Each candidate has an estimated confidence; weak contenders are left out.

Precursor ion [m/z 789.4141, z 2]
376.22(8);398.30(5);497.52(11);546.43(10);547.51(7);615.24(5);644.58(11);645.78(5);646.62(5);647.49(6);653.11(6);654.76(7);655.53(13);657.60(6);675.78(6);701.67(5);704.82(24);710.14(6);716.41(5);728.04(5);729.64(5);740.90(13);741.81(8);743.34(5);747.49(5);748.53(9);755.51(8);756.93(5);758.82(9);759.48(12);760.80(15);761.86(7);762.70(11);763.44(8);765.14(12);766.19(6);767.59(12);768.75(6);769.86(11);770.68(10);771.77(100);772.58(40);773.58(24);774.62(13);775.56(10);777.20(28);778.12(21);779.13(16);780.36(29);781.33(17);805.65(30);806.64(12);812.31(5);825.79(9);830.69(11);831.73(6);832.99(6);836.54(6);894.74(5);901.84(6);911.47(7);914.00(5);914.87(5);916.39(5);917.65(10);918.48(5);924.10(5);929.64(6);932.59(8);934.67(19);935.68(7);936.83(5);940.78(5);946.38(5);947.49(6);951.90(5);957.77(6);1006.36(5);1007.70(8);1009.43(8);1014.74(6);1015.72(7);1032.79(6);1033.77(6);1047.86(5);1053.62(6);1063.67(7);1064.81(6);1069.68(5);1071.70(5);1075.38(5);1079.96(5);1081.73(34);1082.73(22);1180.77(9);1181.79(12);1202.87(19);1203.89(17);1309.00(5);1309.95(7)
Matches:
1. AVVQVFEGTTGIDNK, probability 99%
Modifications: none | Bonds covered: 9 of 14 | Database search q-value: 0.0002 | Stretches of unproven order: A1-V2, V3-Q4, G11-I12, D13-K15
Annotation:
1081.73 → y10
805.65 → y8
704.82 → y13²⁺
1082.73 → y10 13C
1202.87 → b12
934.67 → y9
1203.89 → b12 13C
806.64 → y8 13C
830.69 → b8
497.52 → b5
644.58 → b6
917.65 → y9-NH3
546.43 → y5
748.53 → y7
1180.77 → y11
755.51 → b7-H2O
935.68 → y9 13C
1015.72 → b10-NH3
1063.67 → y10-H2O
1032.79 → b10
831.73 → b8 13C
647.49 → y6
1014.74 → b10-H2O
1064.81 → y10-H2O 13C
918.48 → y9-NH3 13C
1071.70 → b11-H2O
645.78 → b6 13C

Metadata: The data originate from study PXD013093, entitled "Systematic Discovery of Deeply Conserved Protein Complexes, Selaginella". Species of origin: Selaginella moellendorffii. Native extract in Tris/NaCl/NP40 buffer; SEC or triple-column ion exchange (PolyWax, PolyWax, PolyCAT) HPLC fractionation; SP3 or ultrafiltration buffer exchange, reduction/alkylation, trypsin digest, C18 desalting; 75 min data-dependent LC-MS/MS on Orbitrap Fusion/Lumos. enzyme=trypsin. Instrument | Orbitrap Fusion Lumos. Fragment masses are of low resolution, good to about 0.5 m/z.